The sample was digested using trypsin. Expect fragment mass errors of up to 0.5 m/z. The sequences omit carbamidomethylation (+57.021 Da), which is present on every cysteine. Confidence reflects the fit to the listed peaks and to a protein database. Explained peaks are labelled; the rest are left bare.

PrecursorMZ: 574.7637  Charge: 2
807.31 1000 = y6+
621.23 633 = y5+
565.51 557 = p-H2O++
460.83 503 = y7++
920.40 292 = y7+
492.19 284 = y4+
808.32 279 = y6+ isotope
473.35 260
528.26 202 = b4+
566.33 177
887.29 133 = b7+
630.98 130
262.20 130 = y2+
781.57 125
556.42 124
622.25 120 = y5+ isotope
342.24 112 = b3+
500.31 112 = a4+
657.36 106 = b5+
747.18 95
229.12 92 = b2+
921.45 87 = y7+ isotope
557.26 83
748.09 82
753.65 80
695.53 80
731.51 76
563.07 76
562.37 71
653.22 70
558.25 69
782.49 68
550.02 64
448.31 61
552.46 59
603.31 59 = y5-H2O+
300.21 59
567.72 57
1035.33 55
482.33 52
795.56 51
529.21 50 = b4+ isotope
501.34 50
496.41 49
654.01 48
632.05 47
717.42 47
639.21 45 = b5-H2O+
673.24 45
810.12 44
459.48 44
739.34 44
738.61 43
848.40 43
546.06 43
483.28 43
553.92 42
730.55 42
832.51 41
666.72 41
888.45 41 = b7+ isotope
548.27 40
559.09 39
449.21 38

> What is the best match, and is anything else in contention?
LDIWEDDSR (confident, 99%)

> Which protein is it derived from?
Neurobeachin (CGI_10022557, K1QET6), residues 1988 to 1996 (other genes whose proteins hold it: 1).

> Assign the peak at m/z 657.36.
That's b5+ at m/z 657.36, in other words the first 5 residues (LDIWE), charge 1+.

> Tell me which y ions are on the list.
y2, y4, y5, y6 and y7.

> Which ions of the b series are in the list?
b2, b3, b4, b5 and b7.